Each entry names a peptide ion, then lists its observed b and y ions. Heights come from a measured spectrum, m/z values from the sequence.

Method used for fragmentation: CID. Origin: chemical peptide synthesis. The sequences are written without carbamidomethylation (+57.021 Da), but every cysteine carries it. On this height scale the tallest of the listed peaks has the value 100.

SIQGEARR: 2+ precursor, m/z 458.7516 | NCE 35
```
175.119	87.0 = y1+
201.123	54.5 = b2+
266.154	6.5 = y4++
294.664	24.7 = y5++
329.182	40.3 = b3+
331.220	7.8 = y2+
358.694	80.5 = y6++
386.203	15.6 = b4+
402.257	100.0 = y3+
415.236	32.5 = y7++
515.246	15.6 = b5+
531.300	10.4 = y4+
586.283	64.9 = b6+
588.321	53.2 = y5+
716.380	23.4 = y6+
742.384	80.5 = b7+
```

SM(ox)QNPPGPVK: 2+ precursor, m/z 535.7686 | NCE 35
```
235.075	17.0 = b2+
343.234	7.0 = y3+
363.133	7.0 = b3+
400.255	5.0 = y4+
418.735	4.0 = y8++
477.176	58.0 = b4+
492.253	6.0 = y9++
497.308	12.0 = y5+
574.229	5.0 = b5+
594.361	100.0 = y6+
671.282	2.0 = b6+
708.404	26.0 = y7+
728.303	3.0 = b7+
836.462	45.0 = y8+
924.424	12.0 = b9+
```

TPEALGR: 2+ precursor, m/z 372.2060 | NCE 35
```
199.108	15.0 = b2+
232.140	19.0 = y2+
321.682	100.0 = y6++
328.150	6.0 = b3+
345.224	15.0 = y3+
399.187	5.0 = b4+
416.262	26.0 = y4+
512.271	3.0 = b5+
545.304	45.0 = y5+
642.357	6.0 = y6+
```

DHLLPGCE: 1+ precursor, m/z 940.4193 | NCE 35
```
308.091	5.0 = y2+
365.113	2.0 = y3+
366.177	41.0 = b3+
462.165	100.0 = y4+
479.261	54.0 = b4+
575.249	30.0 = y5+
576.314	3.0 = b5+
633.336	2.0 = b6+
688.333	5.0 = y6+
793.366	44.0 = b7+
825.392	9.0 = y7+
```

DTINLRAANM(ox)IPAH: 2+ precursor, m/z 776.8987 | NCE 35
```
324.167	48.0 = y3+
437.251	5.0 = y4+
485.259	1.0 = b9++
555.298	1.0 = y10++
557.293	2.0 = b5+
558.777	7.0 = b10++
584.286	3.0 = y5+
612.319	10.0 = y11++
615.319	2.0 = b11++
663.845	3.0 = b12++
668.861	5.0 = y12++
698.329	7.0 = y6+
699.364	2.0 = b13++
713.394	8.0 = b6+
719.385	30.0 = y13++
769.366	2.0 = y7+
784.431	2.0 = b7+
840.403	4.0 = y8+
855.468	9.0 = b8+
969.511	7.0 = b9+
996.504	4.0 = y9+
1109.588	1.0 = y10+
1116.547	10.0 = b10+
1223.631	2.0 = y11+
1229.631	100.0 = b11+
1397.721	32.0 = b13+
```

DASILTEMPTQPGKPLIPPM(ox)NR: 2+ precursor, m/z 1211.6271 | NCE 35
```
630.303	100.0 = y5+
730.362	6.5 = b7+
743.387	6.5 = y6+
781.430	6.5 = y14++
846.950	16.1 = y15++
861.402	12.9 = b8+
953.524	48.4 = y8+
1018.537	3.2 = y18++
1075.079	3.2 = y19++
1138.640	6.5 = y10+
1154.114	38.7 = y21++
1187.561	16.1 = b11+
1235.693	48.4 = y11+
1363.751	3.2 = y12+
1561.852	48.4 = y14+
1692.892	9.7 = y15+
1792.951	58.1 = b17+
```

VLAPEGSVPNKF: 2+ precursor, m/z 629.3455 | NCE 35
```
213.160	18.0 = b2+
284.197	19.0 = b3+
294.181	3.0 = y2+
346.192	1.0 = y6++
381.250	1.0 = b4+
408.224	2.0 = y3+
439.224	3.0 = y8++
487.751	66.0 = y9++
505.277	92.0 = y4+
510.292	5.0 = b5+
523.269	100.0 = y10++
546.806	36.0 = b11++
567.314	3.0 = b6+
579.811	6.0 = y11++
604.345	5.0 = y5+
654.346	5.0 = b7+
691.377	2.0 = y6+
748.399	8.0 = y7+
753.414	74.0 = b8+
850.467	2.0 = b9+
877.441	3.0 = y8+
964.510	5.0 = b10+
974.494	81.0 = y9+
1045.531	36.0 = y10+
1092.605	1.0 = b11+
```

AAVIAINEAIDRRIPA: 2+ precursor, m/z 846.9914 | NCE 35
```
355.234	4.0 = b4+
426.271	11.0 = b5+
456.293	9.0 = y4+
539.355	8.0 = b6+
612.394	100.0 = y5+
619.349	2.0 = b12++
634.359	3.0 = y11++
653.398	3.0 = b7+
669.878	7.0 = y12++
697.399	20.0 = b13++
726.420	3.0 = y13++
727.421	15.0 = y6+
753.941	13.0 = b14++
775.954	1.0 = y14++
782.441	13.0 = b8+
802.468	44.0 = b15++
811.473	32.0 = y15++
853.478	8.0 = b9+
911.542	2.0 = y8+
966.562	10.0 = b10+
1040.585	2.0 = y9+
1081.589	12.0 = b11+
1237.690	3.0 = b12+
```

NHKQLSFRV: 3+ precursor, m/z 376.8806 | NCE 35
```
252.109	16.2 = b2+
254.648	8.1 = y4++
274.187	4.1 = y2+
311.177	23.0 = b5++
354.693	2.7 = b6++
380.204	8.1 = b3+
421.256	35.1 = y3+
439.266	28.4 = y7++
506.278	5.4 = b8++
508.288	100.0 = y4+
621.372	16.2 = y5+
749.430	2.7 = y6+
```

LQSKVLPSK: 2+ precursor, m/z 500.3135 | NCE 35
```
147.113	4.0 = y1+
234.145	4.0 = y2+
242.150	29.0 = b2+
329.182	6.0 = b3+
331.198	41.0 = y3+
379.742	8.0 = y7++
427.261	2.0 = b8++
444.282	28.0 = y4+
457.277	6.0 = b4+
543.350	15.0 = y5+
556.345	8.0 = b5+
669.429	28.0 = b6+
671.445	11.0 = y6+
758.477	100.0 = y7+
766.482	3.0 = b7+
853.514	9.0 = b8+
886.536	2.0 = y8+
```

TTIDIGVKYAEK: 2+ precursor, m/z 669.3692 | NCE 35
```
203.103	6.0 = b2+
276.155	3.0 = y2+
316.187	2.0 = b3+
347.193	5.0 = y3+
369.213	4.0 = y6++
397.724	3.0 = y7++
414.745	2.0 = b8++
431.214	29.0 = b4+
454.266	21.0 = y8++
510.256	23.0 = y4+
511.779	18.0 = y9++
544.298	6.0 = b5+
568.322	85.0 = y10++
596.316	2.0 = b11++
601.319	5.0 = b6+
618.845	21.0 = y11++
638.351	50.0 = y5+
700.388	8.0 = b7+
737.419	14.0 = y6+
794.441	100.0 = y7+
828.483	2.0 = b8+
907.525	47.0 = y8+
991.546	5.0 = b9+
1022.552	44.0 = y9+
1062.583	5.0 = b10+
1135.636	17.0 = y10+
1191.626	10.0 = b11+
```

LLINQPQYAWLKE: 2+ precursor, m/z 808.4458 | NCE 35
```
276.155	11.0 = y2+
340.259	5.0 = b3+
389.239	10.0 = y3+
405.213	9.0 = y6++
454.302	7.0 = b4+
469.243	10.0 = y7++
517.769	3.0 = y8++
575.319	31.0 = y4+
582.361	25.0 = b5+
638.820	10.0 = y10++
646.356	29.0 = y5+
679.414	8.0 = b6+
695.362	40.0 = y11++
734.919	34.0 = b12++
751.904	30.0 = y12++
937.478	3.0 = y7+
970.536	12.0 = b8+
1034.531	100.0 = y8+
1041.573	16.0 = b9+
1162.589	16.0 = y9+
1227.652	12.0 = b10+
1276.632	21.0 = y10+
1340.736	27.0 = b11+
1389.716	6.0 = y11+
```

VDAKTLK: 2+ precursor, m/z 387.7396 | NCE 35
```
147.113	10.0 = y1+
215.103	44.0 = b2+
260.197	2.0 = y2+
280.692	63.0 = y5++
286.140	4.0 = b3+
338.205	29.0 = y6++
361.245	12.0 = y3+
414.235	4.0 = b4+
489.340	9.0 = y4+
515.282	3.0 = b5+
560.377	100.0 = y5+
628.366	12.0 = b6+
675.404	39.0 = y6+
```